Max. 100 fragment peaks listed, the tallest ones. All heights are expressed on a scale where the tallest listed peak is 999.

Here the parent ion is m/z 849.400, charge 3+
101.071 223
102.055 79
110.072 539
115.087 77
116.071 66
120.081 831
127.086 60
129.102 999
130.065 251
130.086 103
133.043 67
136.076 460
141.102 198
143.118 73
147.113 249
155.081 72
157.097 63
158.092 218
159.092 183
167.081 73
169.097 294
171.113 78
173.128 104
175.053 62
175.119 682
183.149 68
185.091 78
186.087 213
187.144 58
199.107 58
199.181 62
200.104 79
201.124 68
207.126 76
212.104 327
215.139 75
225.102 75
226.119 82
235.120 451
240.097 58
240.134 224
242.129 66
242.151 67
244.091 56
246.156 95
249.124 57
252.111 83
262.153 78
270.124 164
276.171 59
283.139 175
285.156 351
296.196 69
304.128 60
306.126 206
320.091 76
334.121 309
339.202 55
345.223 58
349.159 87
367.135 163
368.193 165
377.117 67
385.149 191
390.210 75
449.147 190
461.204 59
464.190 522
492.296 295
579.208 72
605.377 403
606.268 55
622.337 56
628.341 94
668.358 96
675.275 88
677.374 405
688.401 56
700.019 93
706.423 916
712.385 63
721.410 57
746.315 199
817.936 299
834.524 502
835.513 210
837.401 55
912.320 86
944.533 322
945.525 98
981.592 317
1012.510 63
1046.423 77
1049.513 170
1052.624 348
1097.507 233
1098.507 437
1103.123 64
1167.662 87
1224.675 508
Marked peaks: 706.423 = y6 | 120.081 = imm. F | 175.119 = y1 | 110.072 = imm. H | 464.190 = DPHN internal | 1224.675 = y11 | 834.524 = y7 | 235.120 = PH internal | 1098.507 = y20-NH3²⁺ | 605.377 = y5 | 1052.624 = y9 | 212.104 = PN internal | 981.592 = y8 | 334.121 = b2 | 817.936 = y15²⁺ | 492.296 = y4 | 101.071 = imm. Q | 158.092 = y1-NH3 | 186.087 = NA internal | 306.126 = a2 | 385.149 = b3-CH4SO | 449.147 = b3 | 159.092 = imm. W | 283.139 = PNA internal | 1049.513 = y19²⁺ | 270.124 = b2-CH4SO | 367.135 = HND internal | 668.358 = y12-NH3²⁺ | 246.156 = y2 | 700.019 = y19³⁺ | 1167.662 = y10 | 349.159 = PHN internal | 912.320 = b7 | 252.111 = HN internal | 200.104 = AQ internal | 171.113 = VA internal | 207.126 = PH-CO internal | 215.139 = TL internal | 143.118 = VA-CO internal | 712.385 = y13²⁺ | 276.171 = FK internal | 187.144 = TL-CO internal | 345.223 = y3 | 244.091 = GDA internal | 688.401 = y6-H2O
What it could be:
1) M[Oxidation]WDPHNDPNAQGDAFKTLFVAR [very strong]
PTMs: oxidation on M1; Elemental formula: C113H164N32O34S; Theoretical neutral mass: 2545.1808 Da; Protein: U1 small nuclear ribonucleoprotein 70 kDa (SNRNP70, P08621); Location: 88-109

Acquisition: The sample comes from Homo sapiens. The sample: material: primary fibroblasts; treatment: untreated control; extract: nuclear protein fraction; method: LC-MS/MS Q Exactive, data-dependent, label-free. Cleavage enzyme: trypsin. The spectra were recorded with HCD fragmentation.